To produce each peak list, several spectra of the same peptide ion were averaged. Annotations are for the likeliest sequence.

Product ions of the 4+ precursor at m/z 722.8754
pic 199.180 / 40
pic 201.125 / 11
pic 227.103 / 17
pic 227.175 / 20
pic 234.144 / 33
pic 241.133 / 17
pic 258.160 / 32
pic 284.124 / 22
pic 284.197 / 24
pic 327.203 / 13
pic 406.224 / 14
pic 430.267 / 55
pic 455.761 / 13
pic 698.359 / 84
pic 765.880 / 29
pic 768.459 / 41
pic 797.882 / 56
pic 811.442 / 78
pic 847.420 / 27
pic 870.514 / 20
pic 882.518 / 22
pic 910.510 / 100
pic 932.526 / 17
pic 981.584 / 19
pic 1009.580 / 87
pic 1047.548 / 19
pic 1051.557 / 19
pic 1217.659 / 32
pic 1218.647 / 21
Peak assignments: {"y(2) +SK": 234.144, "y(4) +PV": 430.267, "y(9)": 1051.557, "y(14)++": 797.882, "y(15)++ +V": 847.420, "b(6)": 698.359, "b(7) +L": 811.442, "b(7)++": 406.224, "b(8) +V": 910.510, "b(8)++": 455.761, "b(9) +V": 1009.580, "y(14)-CH4SO++": 765.880, "a(8)": 882.518, "a(9)": 981.584, "internal-PE": 227.103, "internal-GPE": 284.124}
Potential peptides:
#1 RLQNADLVVWVGPEMEAFM[+15.9949]QKPVSK (85%)
#2 other (15%)
Molecular formula: C129H206N34O37S2 | Explained intensity: 69% | Protein: High-affinity zinc uptake system protein ZnuA (znuA, P39172)

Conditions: Taxon: Escherichia coli. Fragmentation: HCD.